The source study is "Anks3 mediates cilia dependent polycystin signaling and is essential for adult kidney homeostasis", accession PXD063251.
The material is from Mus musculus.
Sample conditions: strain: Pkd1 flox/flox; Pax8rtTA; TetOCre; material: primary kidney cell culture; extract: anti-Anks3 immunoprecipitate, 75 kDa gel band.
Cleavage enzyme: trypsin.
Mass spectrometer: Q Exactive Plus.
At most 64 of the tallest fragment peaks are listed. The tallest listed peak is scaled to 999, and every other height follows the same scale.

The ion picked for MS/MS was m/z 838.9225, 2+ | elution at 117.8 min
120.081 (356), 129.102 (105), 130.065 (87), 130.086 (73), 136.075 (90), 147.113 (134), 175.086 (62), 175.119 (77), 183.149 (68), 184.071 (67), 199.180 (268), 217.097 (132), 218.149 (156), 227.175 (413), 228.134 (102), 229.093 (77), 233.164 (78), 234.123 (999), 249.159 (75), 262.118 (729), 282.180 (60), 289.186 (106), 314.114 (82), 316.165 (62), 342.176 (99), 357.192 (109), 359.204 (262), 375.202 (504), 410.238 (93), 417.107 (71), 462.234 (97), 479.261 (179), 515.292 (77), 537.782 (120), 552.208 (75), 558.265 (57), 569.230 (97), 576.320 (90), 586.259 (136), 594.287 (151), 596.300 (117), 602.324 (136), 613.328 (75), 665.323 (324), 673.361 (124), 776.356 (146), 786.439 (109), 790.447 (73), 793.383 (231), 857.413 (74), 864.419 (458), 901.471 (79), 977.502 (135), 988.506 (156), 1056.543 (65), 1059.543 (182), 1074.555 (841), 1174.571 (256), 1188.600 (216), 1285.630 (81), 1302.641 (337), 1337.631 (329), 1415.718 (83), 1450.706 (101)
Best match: NFINNPLAQADW[Trp->Kynurenin]AAK (confidence 0.90)
Modifications: oxidation to kynurenine on W12
Molecular formula: C75H113N21O23
Mass error: -0.8 ppm
Share of listed intensity explained: 64%
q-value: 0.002
From protein: Myosin-9 (Myh9, Q8VDD5)
Species: Mus musculus
Measured neutral mass: 1675.830 Da
Fragment annotation: 120.081 is imm F, 129.102 is y1-H2O, 130.086 is y1-NH3, 147.113 is y1, 218.149 is y2, 228.134 is internal-IN, 229.093 is internal-NN, 234.123 is a2, 262.118 is b2, 282.180 is internal-PLA, 289.186 is y3, 342.176 is internal-INN, 357.192 is b3-H2O, 375.202 is b3, 410.238 is internal-PLAQ, 462.234 is y4-NH3, 479.261 is y4, 537.782 is y10(2+), 586.259 is b5-NH3, 594.287 is y5, 596.300 is internal-PLAQAD, 665.323 is y6, 776.356 is y7-NH3, 793.383 is y7, 864.419 is y8, 977.502 is y9, 1056.543 is y10-H2O, 1074.555 is y10, 1188.600 is y11, 1302.641 is y12, 1415.718 is y13